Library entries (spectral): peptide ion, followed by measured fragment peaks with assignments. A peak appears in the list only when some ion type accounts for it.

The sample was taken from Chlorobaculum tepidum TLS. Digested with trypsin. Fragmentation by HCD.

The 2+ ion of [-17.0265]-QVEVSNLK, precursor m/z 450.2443
183.113 [100%] (a2+); 461.272 [79%] (y4+); 211.108 [28%] (b2+); 202.082 [25%] (internal SN);
560.340 [24%] (y5+); 260.197 [21%] (y2+); 671.372 [14%] (y6-H2O+); 340.150 [14%] (b3+);
689.383 [13%] (y6+); 201.123 [9%] (internal VE-CO); 374.240 [8%] (y3+); 444.245 [8%] (y4-NH3+);
301.151 [6%] (internal VSN); 315.166 [6%] (internal SNL); 357.214 [6%] (y3-NH3+); 312.156 [5%] (a3+);
386.214 [4%] (y7-NH3++); 283.140 [4%] (internal VSN-H2O); 229.118 [3%] (internal VE); 193.097 [2%] (b2-H2O+);
242.186 [2%] (y2-H2O+)
P(correct): 99%

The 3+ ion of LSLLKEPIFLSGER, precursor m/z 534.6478
448.215 [100%] (y4+); 708.367 [70%] (y6+); 561.299 [58%] (y5+); 918.503 [54%] (y8+);
201.123 [26%] (b2+); 1047.548 [20%] (y9+); 361.183 [20%] (y3+); 684.431 [19%] (b6+);
894.564 [18%] (b8+); 781.480 [18%] (b7+); 233.165 [18%] (internal IF-CO); 296.197 [16%] (b3-H2O+);
242.186 [14%] (internal LK); 314.207 [12%] (b3+); 1175.648 [12%] (y10+); 468.283 [9%] (internal LKEP);
666.416 [7%] (b6-H2O+); 274.104 [7%] (internal SGE); 391.245 [7%] (b7++); 1041.636 [7%] (b9+);
615.348 [6%] (internal PIFLSG); 484.310 [6%] (internal LLKE); 427.290 [5%] (b4+); 261.160 [5%] (internal IF);
371.229 [5%] (internal LKE); 431.188 [5%] (y4-NH3+); 358.211 [5%] (internal PIF); 355.197 [4%] (internal KEP);
183.113 [4%] (b2-H2O+)
P(correct): 99%

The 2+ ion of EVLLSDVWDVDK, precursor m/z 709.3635
201.123 [100%] (a2+); 963.441 [97%] (y8+); 229.118 [72%] (b2+); 1076.526 [49%] (y9+);
662.315 [31%] (y5+); 1189.610 [30%] (y10+); 476.235 [28%] (y4+); 761.383 [23%] (y6+);
199.180 [22%] (internal LL-CO); 342.202 [20%] (b3+); 876.409 [18%] (y7+); 324.192 [18%] (b3-H2O+);
361.208 [18%] (y3+); 211.107 [17%] (b2-H2O+); 262.139 [14%] (y2+); 302.114 [14%] (internal WD);
516.211 [12%] (internal DVWD); 227.175 [9%] (internal LL); 302.135 [9%] (internal SDV); 401.182 [9%] (internal DVW);
316.151 [8%] (internal LSD); 415.219 [7%] (internal LSDV); 213.160 [6%] (internal VL); 488.214 [5%] (internal SDVW);
187.108 [5%] (internal DV-CO); 437.277 [5%] (b4-H2O+); 298.139 [4%] (internal LSD-H2O); 215.102 [4%] (internal DV)
P(correct): 99%